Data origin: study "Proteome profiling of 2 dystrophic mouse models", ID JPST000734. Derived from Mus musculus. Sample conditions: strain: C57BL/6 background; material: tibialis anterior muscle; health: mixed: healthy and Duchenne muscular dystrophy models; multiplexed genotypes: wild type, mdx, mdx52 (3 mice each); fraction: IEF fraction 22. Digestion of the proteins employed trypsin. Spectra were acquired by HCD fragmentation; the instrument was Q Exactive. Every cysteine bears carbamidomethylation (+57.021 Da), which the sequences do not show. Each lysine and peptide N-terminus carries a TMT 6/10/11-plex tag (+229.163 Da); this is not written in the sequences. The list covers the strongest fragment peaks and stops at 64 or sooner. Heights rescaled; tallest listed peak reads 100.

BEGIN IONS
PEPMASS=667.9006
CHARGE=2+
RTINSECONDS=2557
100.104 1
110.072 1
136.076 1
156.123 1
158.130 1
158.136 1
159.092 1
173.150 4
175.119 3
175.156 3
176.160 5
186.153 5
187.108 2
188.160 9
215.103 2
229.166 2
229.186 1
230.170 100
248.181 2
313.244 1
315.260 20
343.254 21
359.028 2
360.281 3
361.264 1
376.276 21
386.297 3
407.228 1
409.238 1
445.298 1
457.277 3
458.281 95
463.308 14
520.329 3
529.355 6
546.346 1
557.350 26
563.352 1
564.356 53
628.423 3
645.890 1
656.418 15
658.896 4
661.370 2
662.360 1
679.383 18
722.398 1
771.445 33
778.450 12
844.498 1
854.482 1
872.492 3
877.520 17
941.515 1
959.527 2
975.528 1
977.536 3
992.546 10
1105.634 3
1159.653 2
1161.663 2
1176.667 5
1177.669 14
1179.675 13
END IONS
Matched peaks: 376.276 is y1 | 463.308 is y2 | 564.356 is y3 | 679.383 is y4 | 778.450 is y5 | 877.520 is y6 | 992.546 is y7 | 343.254 is b1 | 458.281 is b2 | 557.350 is b3 | 656.418 is b4 | 771.445 is b5 | 872.492 is b6 | 959.527 is b7 | 445.298 is y2-H2O | 546.346 is y3-H2O | 661.370 is y4-H2O | 662.360 is y4-NH3 | 975.528 is y7-NH3 | 854.482 is b6-H2O | 941.515 is b7-H2O | 315.260 is a1 | 529.355 is a3 | 628.423 is a4 | 844.498 is a6 | 658.896 is prec-H2O²⁺ | 187.108 is internal DV-CO | 215.103 is internal DV | 230.170 is tag ion
ID: LDVVDTSK - 99%
Elemental formula: C53[13C]8H105N11[15N]2O19; Calculated mass: 1333.7859 Da; Mass error: +0.6 ppm; Matched intensity: 82%; Bond coverage: 7 of 7; Protein match: Titin (Ttn, A2ASS6); Location: 30341-30348; Protein's organism: Mus musculus; Measured neutral mass: 1333.787 Da